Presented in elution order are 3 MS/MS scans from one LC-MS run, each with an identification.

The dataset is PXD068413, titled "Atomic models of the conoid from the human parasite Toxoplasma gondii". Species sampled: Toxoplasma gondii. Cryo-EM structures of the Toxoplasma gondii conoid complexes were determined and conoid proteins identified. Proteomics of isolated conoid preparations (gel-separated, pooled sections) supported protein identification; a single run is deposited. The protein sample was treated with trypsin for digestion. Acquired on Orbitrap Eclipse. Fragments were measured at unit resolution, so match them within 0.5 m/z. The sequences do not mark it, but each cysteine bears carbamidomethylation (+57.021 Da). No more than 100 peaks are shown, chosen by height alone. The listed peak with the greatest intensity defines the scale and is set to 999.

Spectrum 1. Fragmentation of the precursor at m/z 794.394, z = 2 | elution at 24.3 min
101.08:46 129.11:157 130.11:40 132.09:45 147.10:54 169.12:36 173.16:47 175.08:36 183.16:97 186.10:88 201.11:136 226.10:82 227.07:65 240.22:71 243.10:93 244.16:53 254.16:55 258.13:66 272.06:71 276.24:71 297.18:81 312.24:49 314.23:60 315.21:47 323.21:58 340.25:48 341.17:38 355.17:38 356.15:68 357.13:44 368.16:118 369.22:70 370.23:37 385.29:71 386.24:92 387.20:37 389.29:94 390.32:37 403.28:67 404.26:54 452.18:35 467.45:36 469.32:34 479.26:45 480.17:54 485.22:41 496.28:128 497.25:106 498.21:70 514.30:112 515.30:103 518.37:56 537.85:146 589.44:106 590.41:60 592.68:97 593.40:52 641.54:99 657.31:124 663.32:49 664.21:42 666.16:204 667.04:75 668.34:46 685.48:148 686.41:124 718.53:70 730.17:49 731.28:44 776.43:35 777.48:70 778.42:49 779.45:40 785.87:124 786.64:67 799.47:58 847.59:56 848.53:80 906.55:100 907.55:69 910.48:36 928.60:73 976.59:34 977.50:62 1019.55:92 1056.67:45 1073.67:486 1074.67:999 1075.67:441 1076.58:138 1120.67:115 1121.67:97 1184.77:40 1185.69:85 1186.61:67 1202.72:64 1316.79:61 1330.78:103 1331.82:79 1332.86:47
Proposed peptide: EKPLTIQDACQER
Chance of being right: 90%
Next best: nothing close
Modified residues: only the fixed ones
Monoisotopic mass: 1586.7723 Da
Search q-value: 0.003
Source protein: Sulfite exporter TauE/SafE protein (TGME49_246178, S8EV39)
Assigned peaks: 240.22 b(2)-H2O; 592.68 y(4); 663.32 y(5); 666.16 y(11)++; 785.87 precursor-H2O++; 906.55 y(7); 1019.55 y(8); 1120.67 y(9); 1121.67 y(9) isotope; 1330.78 y(11); 1331.82 y(11) isotope

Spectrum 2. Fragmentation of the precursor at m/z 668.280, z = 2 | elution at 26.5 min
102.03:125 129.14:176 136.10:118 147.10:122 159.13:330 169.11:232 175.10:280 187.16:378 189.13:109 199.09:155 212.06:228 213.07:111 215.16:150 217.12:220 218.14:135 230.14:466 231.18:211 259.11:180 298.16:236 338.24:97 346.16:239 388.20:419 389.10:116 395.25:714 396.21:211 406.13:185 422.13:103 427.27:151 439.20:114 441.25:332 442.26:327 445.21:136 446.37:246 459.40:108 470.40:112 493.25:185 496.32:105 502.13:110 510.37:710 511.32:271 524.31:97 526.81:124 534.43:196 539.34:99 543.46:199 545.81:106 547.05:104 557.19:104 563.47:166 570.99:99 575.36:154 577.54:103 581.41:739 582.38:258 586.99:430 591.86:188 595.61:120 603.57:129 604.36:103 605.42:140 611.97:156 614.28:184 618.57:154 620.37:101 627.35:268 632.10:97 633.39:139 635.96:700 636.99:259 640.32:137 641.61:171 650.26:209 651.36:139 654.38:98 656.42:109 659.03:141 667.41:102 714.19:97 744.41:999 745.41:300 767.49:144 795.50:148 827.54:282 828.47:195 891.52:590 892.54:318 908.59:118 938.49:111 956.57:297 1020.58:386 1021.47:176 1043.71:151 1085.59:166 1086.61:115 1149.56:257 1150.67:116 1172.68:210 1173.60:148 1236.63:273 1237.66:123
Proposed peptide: VSEEM[+15.9949]YADGYR
Chance of being right: 99%
Next best: nothing close
Modified residues: oxidation on M5
Monoisotopic mass: 1334.5449 Da
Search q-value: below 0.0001
Source protein: Methyltransferase, putative (TGME49_310070, A0A125YVY6)
Assigned peaks: 136.10 imm. Y; 159.13 a(2); 175.10 y(1); 187.16 b(2); 298.16 b(3)-H2O; 338.24 y(2); 395.25 y(3); 396.21 y(3) isotope; 427.27 b(4)-H2O; 445.21 b(4); 446.37 y(7)++; 510.37 y(4); 511.32 y(4) isotope; 575.36 y(9)++ or b(5)-NH3; 581.41 y(5); 582.38 y(5) isotope; 744.41 y(6); 745.41 y(6) isotope; 891.52 y(7); 892.54 y(7) isotope; 1020.58 y(8); 1021.47 y(8) isotope; 1149.56 y(9); 1150.67 y(9) isotope; 1236.63 y(10); 1237.66 y(10) isotope

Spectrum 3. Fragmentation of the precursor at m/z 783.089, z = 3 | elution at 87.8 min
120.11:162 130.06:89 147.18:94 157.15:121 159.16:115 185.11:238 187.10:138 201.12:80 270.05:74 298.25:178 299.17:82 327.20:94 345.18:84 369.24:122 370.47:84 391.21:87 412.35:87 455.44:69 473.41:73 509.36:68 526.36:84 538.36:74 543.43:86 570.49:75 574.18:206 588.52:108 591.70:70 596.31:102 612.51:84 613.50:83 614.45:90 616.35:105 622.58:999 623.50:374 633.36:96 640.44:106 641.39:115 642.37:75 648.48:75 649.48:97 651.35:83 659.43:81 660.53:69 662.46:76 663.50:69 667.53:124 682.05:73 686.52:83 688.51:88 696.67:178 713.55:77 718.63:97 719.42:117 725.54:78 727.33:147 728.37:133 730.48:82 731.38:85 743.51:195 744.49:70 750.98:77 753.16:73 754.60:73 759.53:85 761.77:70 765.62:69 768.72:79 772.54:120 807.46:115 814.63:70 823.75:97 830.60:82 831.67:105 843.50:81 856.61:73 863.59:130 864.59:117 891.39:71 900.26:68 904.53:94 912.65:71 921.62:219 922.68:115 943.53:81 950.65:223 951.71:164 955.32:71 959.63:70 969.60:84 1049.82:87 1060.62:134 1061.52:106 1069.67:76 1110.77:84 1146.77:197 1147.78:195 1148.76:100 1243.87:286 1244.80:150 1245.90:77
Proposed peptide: ALLAASSASASSSPPVSGFASLLQK
Chance of being right: 99%
Next best: nothing close
Modified residues: none
Monoisotopic mass: 2346.2431 Da
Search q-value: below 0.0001
Source protein: Uncharacterized protein (TGME49_236160, S8GE16)
Assigned peaks: 120.11 imm. F; 147.18 y(1); 157.15 a(2); 298.25 b(3); 369.24 b(4); 412.35 a(5); 570.49 y(5)-H2O; 588.52 y(5); 614.45 b(7); 622.58 y(12)++; 659.43 y(6); 753.16 y(15)++; 754.60 b(9)-H2O; 772.54 b(9); 843.50 b(10); 863.59 y(8); 912.65 b(11)-H2O; 950.65 y(9); 951.71 y(9) isotope; 1049.82 y(10); 1146.77 y(11); 1243.87 y(12); 1244.80 y(12) isotope